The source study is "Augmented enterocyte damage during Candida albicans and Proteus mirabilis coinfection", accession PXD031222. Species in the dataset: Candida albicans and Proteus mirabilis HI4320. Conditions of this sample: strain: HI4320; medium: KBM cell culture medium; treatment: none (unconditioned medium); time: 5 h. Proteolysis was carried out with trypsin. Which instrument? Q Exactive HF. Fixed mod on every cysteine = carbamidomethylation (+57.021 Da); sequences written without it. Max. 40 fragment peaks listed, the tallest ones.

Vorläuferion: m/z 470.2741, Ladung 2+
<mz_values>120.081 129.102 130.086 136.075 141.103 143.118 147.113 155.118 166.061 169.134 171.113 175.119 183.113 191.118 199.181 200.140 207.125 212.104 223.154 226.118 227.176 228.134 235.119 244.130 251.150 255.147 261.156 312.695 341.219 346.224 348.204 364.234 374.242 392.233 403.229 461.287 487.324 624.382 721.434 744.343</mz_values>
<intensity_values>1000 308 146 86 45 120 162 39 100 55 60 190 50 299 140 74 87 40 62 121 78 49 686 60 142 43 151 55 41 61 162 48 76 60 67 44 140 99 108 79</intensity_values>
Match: AFPHLINK
Confidence: firm
Mods: none; Molecular formula: C45H70N12O10; Theoretical neutral mass: 938.5338 Da; Matched intensity: 78%; Cleavages seen: 6 of 7; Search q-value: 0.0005; From protein: Acetate kinase (ackA, B4EZD9); Protein's organism: Proteus mirabilis; Measured neutral mass: 938.534 Da
Assignments: 147.113 -> y1; 261.156 -> y2; 374.242 -> y3; 487.324 -> y4; 624.382 -> y5; 312.695 -> y5++; 721.434 -> y6; 129.102 -> y1-H2O; 130.086 -> y1-NH3; 244.130 -> y2-NH3; 191.118 -> a2; 199.181 -> int(LI-CO); 200.140 -> int(IN-CO); 207.125 -> int(PH-CO); 223.154 -> int(HL-CO); 227.176 -> int(LI); 228.134 -> int(IN); 235.119 -> int(PH); 251.150 -> int(HL); 341.219 -> int(LIN); 348.204 -> int(PHL); 364.234 -> int(HLI); 461.287 -> int(PHLI); 120.081 -> F immonium